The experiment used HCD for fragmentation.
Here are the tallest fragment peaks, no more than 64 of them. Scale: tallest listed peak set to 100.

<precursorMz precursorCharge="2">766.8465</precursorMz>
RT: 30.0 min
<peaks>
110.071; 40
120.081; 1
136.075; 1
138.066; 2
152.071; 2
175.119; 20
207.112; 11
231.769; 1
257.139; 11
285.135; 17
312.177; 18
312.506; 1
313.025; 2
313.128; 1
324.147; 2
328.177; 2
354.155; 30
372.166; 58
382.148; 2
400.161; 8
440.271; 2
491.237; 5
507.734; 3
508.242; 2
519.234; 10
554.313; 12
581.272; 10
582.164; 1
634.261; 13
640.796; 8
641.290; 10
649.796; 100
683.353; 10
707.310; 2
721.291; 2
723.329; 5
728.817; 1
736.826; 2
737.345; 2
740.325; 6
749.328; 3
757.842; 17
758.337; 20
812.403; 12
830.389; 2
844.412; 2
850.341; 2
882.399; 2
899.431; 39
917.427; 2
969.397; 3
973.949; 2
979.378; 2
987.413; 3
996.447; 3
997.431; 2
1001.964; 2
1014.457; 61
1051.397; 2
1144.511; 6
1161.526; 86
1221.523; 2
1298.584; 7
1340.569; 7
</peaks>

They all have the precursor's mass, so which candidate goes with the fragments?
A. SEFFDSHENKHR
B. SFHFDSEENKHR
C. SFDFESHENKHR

B, sequence SFHFDSEENKHR. Ion matches (b and y): 9 for A, 21 for B and 11 for C.

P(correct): 99%
Annotated peaks: 175.119 y1+, 312.177 y2+, 440.271 y3+, 554.313 y4+, 683.353 y5+, 812.403 y6+, 899.431 y7+, 1014.457 y8+, 507.734 y8++, 1161.526 y9+, 581.272 y9++, 1298.584 y10+, 649.796 y10++, 723.329 y11++, 372.166 b3+, 519.234 b4+, 634.261 b5+, 721.291 b6+, 850.341 b7+, 979.378 b8+, 1221.523 b10+, 882.399 y7-NH3+, 996.447 y8-H2O+, 997.431 y8-NH3+, 640.796 y10-H2O++, 354.155 b3-H2O+, 1340.569 b11-H2O+, 207.112 a2+, 491.237 a4+, 757.842 p-H2O++, 758.337 p-NH3++, 257.139 internal-FH-CO, 285.135 internal-FH, 400.161 internal-HFD, 110.071 immonium H, 120.081 immonium F